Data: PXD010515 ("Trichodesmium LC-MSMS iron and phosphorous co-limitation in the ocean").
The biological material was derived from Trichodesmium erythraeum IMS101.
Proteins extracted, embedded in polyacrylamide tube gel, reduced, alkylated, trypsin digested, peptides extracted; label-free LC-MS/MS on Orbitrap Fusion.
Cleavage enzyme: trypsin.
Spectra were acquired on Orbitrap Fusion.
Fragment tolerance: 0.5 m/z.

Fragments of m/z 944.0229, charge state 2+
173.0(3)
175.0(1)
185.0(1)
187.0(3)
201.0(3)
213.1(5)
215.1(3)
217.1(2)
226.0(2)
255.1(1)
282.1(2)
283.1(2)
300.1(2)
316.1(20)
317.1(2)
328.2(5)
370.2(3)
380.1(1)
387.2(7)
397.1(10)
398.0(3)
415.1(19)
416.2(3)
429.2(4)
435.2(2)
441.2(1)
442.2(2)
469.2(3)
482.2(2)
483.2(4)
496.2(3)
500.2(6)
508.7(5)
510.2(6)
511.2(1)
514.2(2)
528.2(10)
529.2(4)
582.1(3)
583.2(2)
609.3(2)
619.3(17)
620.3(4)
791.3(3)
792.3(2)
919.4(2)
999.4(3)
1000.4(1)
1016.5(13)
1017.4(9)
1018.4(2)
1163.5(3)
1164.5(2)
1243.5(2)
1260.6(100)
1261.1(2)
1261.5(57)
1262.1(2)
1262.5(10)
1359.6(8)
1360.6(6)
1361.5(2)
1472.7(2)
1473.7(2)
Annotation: 175.0 y1+ +R, 435.2 y3+ +LF, 619.3 y5+ +LA, 791.3 y7+ +GD, 1016.5 y9+ +PQ, 508.7 y9++, 1163.5 y10+ +F, 582.1 y10++, 1260.6 y11+ +P, 1359.6 y12+ +V, 1472.7 y13+ +L, 201.0 b2+ +SL, 316.1 b3+ +D, 415.1 b4+ +V, 528.2 b5+ +L, 999.4 y9-NH3+, 397.1 b4-H2O+, 510.2 b5-H2O+, 609.3 b6-H2O+, 173.0 a2+, 387.2 a4+, 500.2 a5+, 398.0 b4-H2O+ isotope, 416.2 b4+ isotope, 529.2 b5+ isotope, 620.3 y5+ isotope, 1000.4 y9-NH3+ isotope, 1017.4 y9+ isotope, 1164.5 y10+ isotope, 1360.6 y12+ isotope, 1473.7 y13+ isotope
Candidates, best first:
1. SLDVLVPFPQGDLALFR (0.99)
Modified residues: none
Bonds covered: 11 of 16
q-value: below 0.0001
Protein: Uncharacterized protein (Tery_5011, Q10V01)
Taxon: Trichodesmium erythraeum
Stretches of unproven order: S1-L2, P9-Q10, G11-D12, L13-A14, L15-F16